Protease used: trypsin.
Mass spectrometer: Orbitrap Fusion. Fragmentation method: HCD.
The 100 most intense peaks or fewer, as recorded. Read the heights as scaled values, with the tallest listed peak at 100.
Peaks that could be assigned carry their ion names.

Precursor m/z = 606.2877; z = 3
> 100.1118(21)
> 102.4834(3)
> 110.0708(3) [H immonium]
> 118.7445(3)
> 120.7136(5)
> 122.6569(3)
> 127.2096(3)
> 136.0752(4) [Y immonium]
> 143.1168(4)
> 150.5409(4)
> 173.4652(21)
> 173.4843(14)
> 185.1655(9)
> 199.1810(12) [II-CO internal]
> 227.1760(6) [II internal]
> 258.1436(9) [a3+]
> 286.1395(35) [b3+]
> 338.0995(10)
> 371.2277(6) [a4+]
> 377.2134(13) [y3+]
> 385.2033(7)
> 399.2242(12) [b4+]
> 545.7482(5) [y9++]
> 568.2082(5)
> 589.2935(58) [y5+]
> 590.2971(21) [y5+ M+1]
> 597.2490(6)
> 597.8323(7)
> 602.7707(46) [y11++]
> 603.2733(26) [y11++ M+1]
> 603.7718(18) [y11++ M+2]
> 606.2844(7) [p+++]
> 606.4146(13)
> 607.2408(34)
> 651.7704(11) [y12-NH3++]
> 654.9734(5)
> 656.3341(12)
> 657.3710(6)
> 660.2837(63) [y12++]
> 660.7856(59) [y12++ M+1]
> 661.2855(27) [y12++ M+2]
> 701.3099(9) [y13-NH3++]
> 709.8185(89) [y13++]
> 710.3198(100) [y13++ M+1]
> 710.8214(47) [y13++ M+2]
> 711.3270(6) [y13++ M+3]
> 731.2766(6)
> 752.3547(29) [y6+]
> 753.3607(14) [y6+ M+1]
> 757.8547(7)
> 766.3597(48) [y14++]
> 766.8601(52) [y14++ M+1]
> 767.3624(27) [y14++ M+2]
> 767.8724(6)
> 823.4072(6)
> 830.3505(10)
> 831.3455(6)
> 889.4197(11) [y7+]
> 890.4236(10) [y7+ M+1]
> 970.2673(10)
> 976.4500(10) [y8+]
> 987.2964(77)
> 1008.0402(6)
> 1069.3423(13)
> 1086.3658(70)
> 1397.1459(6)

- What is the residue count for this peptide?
  The peptide is 17 residues long.

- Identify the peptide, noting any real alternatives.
  GDIIVDGGNSHYPDTTR [secure, 99%]

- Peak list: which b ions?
  b3 and b4.

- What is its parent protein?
  6-phosphogluconate dehydrogenase, decarboxylating (gnd1, B6K583), residues 98 to 114.